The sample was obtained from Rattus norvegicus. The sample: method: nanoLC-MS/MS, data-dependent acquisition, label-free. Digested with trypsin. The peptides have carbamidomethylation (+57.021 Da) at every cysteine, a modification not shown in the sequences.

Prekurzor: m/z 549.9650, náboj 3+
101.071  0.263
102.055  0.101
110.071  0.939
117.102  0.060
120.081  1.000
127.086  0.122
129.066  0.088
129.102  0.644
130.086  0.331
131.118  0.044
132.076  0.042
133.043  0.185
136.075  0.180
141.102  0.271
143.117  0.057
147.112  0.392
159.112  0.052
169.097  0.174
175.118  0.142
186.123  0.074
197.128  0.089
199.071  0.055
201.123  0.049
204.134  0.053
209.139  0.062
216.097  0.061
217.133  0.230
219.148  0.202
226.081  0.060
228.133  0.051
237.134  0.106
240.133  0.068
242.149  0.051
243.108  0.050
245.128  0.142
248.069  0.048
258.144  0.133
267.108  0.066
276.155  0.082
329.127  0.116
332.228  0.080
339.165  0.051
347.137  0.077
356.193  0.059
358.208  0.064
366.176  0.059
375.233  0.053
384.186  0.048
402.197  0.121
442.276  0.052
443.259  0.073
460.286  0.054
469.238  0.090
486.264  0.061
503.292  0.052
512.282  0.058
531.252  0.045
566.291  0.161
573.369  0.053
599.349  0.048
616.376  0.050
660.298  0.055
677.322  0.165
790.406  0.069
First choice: KGTDFQLNQLQGK(carb)K (probable)
Mods: carbamylation on K13
Chemical formula: C71H118N22O23
Explained intensity: 44%
Bond coverage: 8 of 13
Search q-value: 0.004
Neutral mass: 1646.873 Da
Order not fixed by the main ion series: K1-G2, T3-D4, F5-Q6, N8-Q9, G12-K13
Peak identities:
101.071: Imm-Q
120.081: Imm-F
129.102: y1-H2O
130.086: y1-NH3
147.112: y1
169.097: b2-NH3
186.123: b2
339.165: b6^2
356.193: QLN internal
358.208: y3-NH3
375.233: y3
384.186: b4-H2O
402.197: b4
486.264: y4-NH3
503.292: y4
531.252: b5-H2O
599.349: y5-NH3
616.376: y5
660.298: b6-NH3
677.322: b6
790.406: b7